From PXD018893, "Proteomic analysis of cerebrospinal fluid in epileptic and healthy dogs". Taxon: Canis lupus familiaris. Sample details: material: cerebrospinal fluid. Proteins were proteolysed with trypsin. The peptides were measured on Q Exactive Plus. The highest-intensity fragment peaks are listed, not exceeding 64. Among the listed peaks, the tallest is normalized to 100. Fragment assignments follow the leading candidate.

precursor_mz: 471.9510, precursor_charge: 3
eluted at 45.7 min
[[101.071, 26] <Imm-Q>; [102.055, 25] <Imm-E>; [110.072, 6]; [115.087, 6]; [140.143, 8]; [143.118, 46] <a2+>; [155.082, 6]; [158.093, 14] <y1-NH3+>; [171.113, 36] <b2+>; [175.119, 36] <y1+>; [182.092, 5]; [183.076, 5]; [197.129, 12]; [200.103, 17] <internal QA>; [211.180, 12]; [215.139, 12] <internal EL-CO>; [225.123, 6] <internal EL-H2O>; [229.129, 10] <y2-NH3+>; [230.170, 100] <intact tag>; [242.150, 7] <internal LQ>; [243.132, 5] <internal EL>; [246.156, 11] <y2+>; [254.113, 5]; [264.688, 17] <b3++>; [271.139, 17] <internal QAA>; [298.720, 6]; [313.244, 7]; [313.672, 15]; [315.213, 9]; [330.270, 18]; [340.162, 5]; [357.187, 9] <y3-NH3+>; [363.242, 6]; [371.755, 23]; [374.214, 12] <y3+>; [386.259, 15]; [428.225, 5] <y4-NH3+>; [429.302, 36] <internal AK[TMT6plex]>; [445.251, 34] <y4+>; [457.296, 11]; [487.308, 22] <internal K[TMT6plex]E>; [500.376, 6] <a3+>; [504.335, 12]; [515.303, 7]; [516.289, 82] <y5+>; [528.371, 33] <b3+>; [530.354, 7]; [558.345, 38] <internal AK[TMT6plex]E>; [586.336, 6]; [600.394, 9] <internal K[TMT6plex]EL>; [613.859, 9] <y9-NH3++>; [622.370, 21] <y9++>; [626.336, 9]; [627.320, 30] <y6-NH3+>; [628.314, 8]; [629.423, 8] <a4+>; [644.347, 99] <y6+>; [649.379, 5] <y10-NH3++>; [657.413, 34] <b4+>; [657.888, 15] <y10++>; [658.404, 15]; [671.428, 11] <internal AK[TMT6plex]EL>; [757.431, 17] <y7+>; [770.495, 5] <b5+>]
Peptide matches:
  VAK[TMT6plex]ELQAAQAR (confidence 0.99)
PTMs: a TMT 6/10/11-plex tag on K3 | Formula: C58[13C]4H109N18[15N]O18 | Calculated mass: 1412.8303 Da | Intensity explained: 79% | Cleavages seen: 10 of 10 | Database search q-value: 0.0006